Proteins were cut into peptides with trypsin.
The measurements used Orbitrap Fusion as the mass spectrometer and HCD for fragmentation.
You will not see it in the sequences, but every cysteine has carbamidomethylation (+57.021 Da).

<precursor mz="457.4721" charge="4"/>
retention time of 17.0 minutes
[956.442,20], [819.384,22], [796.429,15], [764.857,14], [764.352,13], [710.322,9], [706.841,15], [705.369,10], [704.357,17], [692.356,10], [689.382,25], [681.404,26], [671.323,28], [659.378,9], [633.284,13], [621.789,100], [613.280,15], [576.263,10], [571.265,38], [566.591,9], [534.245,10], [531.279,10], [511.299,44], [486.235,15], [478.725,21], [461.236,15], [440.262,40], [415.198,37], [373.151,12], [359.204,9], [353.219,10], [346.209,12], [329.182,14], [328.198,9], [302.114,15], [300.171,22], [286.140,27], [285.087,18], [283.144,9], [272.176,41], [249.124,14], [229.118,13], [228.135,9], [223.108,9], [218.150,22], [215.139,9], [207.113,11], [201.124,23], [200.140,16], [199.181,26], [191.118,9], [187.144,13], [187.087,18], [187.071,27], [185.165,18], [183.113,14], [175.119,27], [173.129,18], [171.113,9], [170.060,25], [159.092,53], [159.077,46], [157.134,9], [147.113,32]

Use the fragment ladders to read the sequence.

The precursor at m/z 457.4721, charge 4+, has a neutral mass of 1825.859 Da.

The y-ion series, read from the C-terminus, with a start of 19.018 (water plus a proton):
y1 147.113: +128.095 = K
y2 218.150: +71.037 = A
y3 346.209: +128.059 = Q
y4 461.236: +115.027 = D
y5 576.263: +115.027 = D
y6 704.357: +128.094 = K
y7 819.384: +115.027 = D
y8 956.442: +137.058 = H
Final y -> MH+: 870.42 = residues not identified by this step

b series, read from the N-terminus, beginning at a proton (1.007):
b2 300.171: +299.164 = tentatively L/I + W, order unknown
b3 415.198: +115.027 = D
b4 486.235: +71.037 = A

Between the cleavages of b 486.235 and y 956.442, by the precursor mass: 385.20 = residues not identified by this step

Reading, N- to C-terminus: (299.164 Da)DA(385.20 Da)HDKDDQAK (unresolved stretches are given as masses).

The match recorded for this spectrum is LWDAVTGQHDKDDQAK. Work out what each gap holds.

LW accounts for the 299.164 gap (calc. 299.163).
VTGQ accounts for the 385.20 gap (calc. 385.196).
The whole peptide comes to 1825.859 Da, against 1825.859 measured.

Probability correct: 0.99
Matched peaks:
* 621.789 = y11 2+
* 159.092 = Imm-W
* 159.077 = TG internal
* 272.176 = a2
* 571.265 = y10 2+
* 415.198 = b3
* 147.113 = y1
* 671.323 = y12 2+
* 187.071 = DA internal
* 286.140 = DAV internal
* 201.124 = y2-NH3
* 218.150 = y2
* 819.384 = y7
* 300.171 = b2
* 478.725 = y8 2+
* 956.442 = y8
* 704.357 = y6
* 200.140 = y2-H2O
* 486.235 = b4
* 613.280 = y11-NH3 2+
* 706.841 = y13 2+
* 461.236 = y4
* 302.114 = WD internal
* 764.857 = y14 2+ isotope
* 329.182 = y3-NH3
* 764.352 = y14 2+
* 346.209 = y3
* 373.151 = WDA internal
* 576.263 = y5
* 534.245 = y9-NH3 2+
* 328.198 = y3-H2O
* 171.113 = AV internal